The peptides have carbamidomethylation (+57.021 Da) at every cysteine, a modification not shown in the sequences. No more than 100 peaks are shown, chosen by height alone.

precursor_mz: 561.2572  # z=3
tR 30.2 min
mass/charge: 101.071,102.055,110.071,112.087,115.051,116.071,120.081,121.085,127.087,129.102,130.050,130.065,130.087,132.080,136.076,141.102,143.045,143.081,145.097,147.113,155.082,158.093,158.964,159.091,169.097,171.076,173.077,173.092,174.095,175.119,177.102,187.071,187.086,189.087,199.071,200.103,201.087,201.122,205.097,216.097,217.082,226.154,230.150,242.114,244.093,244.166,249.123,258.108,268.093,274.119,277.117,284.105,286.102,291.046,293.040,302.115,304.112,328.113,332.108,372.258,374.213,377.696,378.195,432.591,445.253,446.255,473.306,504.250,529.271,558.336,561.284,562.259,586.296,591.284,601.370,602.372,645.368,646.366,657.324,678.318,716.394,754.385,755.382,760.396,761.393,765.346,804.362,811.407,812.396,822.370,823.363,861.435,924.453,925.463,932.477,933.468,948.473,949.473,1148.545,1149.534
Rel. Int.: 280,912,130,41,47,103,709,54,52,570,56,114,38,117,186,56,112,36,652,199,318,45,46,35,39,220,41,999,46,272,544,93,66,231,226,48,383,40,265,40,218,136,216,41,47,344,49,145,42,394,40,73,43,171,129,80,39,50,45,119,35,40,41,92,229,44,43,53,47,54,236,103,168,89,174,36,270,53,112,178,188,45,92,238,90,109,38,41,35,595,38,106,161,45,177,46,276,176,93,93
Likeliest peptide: AEGFESESEDGATKPK
How sure: very strong, 99%
Chemical formula: C70H108N18O30; Monoisotopic mass: 1680.7479 Da; Error: +1.1 ppm; Matched intensity: 35%; Bonds covered: 10 of 15; From protein: Ankyrin-2 (Ank2, Q8C8R3); Protein positions: 3374-3389; Organism: Mus musculus; Residues the ladder does not order: A1-E2, F4-E5, S6-E7, S8-E9, G11-A12
Fragment annotation: imm(E) at 102.055; imm(F) at 120.081; imm(F) iso1 at 121.085; y1-H2O at 129.102; y1-NH3 at 130.087; y1 at 147.113; a2 at 173.092; a2 iso1 at 174.095; b2 at 201.087; y2-H2O at 226.154; int. DGA at 244.093; y2 at 244.166; b3 at 258.108; int. SES-H2O at 286.102; int. SES at 304.112; int. SED at 332.108; y3 at 372.258; y4 at 473.306; y6 at 601.370; y6 iso1 at 602.372; y7 at 716.394; y9 at 932.477; y11 at 1148.545
Probable co-eluting peptide: DWGSSSGSQGR (2+, m/z 562.24): y1 at 175.119; b2 at 302.115; y5 at 504.250; y6 at 591.284; y7 at 678.318; y8 at 765.346; y9 at 822.370

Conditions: The sample derives from Mus musculus. The sample: strain: C57BL/6J; material: hippocampus; time: 7 days after status epilepticus induction. Proteolysis: trypsin. Measured on Q Exactive.